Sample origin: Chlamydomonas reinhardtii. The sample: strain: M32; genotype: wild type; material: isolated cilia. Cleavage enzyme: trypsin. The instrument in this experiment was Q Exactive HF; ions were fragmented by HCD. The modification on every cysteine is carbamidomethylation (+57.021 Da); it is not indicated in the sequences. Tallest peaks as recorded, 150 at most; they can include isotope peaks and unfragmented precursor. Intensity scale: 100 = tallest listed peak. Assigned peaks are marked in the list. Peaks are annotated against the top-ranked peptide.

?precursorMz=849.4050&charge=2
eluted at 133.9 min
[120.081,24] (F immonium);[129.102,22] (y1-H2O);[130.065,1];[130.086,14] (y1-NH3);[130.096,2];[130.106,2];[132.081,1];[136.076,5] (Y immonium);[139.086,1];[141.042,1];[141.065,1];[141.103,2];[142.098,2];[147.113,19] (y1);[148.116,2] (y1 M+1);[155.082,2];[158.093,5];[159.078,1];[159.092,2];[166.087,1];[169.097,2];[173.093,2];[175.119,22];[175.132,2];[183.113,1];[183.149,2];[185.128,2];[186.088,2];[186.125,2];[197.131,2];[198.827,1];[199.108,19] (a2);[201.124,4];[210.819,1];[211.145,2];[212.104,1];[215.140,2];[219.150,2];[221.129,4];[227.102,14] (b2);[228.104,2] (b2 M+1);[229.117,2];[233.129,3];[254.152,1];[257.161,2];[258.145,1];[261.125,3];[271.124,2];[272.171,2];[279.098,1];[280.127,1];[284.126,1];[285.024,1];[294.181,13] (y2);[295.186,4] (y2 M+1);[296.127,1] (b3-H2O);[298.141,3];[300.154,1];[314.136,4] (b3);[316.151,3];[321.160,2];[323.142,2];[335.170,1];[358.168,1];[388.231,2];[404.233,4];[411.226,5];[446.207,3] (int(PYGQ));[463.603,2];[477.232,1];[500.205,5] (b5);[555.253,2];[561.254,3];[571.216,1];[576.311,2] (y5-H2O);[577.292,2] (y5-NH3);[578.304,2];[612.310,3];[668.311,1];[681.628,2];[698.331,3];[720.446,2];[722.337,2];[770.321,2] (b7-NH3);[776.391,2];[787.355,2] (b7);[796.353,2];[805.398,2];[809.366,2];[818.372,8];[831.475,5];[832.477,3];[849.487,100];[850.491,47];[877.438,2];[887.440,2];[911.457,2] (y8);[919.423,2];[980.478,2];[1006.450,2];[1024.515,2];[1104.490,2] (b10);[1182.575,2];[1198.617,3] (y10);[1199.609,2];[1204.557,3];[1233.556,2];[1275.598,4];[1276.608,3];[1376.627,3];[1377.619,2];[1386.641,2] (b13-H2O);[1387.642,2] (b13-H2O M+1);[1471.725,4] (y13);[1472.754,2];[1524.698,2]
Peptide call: PESADMRPYGQATFK
How sure: 99%
Modified residues: none
Error: +4.4 ppm
Intensity explained: 32%
Bonds covered: 7 of 14
Measured neutral mass: 1696.795 Da
Residues whose order the peaks leave open: P1-E2, A4-D5, M6-R7, P8-G10, Q11-T13